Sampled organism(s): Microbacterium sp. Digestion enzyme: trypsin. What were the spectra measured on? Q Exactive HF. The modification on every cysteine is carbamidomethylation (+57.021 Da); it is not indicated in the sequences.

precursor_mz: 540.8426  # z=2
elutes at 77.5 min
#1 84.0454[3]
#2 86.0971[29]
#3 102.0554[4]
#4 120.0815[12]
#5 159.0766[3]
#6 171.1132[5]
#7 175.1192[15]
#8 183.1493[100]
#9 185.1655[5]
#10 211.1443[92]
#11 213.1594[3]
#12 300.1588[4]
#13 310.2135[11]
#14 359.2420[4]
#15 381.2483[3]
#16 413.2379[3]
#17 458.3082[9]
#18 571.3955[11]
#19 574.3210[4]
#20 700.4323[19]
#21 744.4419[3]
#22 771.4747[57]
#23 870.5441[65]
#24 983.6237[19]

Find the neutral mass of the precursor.
The neutral mass is 1079.671 Da, from (m/z − 1.00728) × 2.

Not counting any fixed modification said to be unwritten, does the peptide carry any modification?
Modifications to report: none.

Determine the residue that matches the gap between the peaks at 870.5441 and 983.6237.
It works out to 113.0796, which fits leucine or isoleucine (L/I) (residue mass 113.0841).

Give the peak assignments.
183.1493 (a2), 211.1443 (b2), 870.5441 (y8), 771.4747 (y7), 86.0971 (L/I immonium), 700.4323 (y6), 983.6237 (y9), 175.1192 (y1), 310.2135 (b3), 571.3955 (y5), 458.3082 (y4), 185.1655 (int. LV-CO), 171.1132 (int. VA), 102.0554 (E immonium), 359.2420 (y3), 213.1594 (int. LV), 84.0454 (E-H2O immonium), 381.2483 (b4), 413.2379 (int. LVAE)

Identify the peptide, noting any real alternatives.
PLVAEIVALR
Confidence: 99%
Also possible: none in contention

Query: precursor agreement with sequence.
Theoretical m/z = 540.8424, thus error = +0.3 ppm.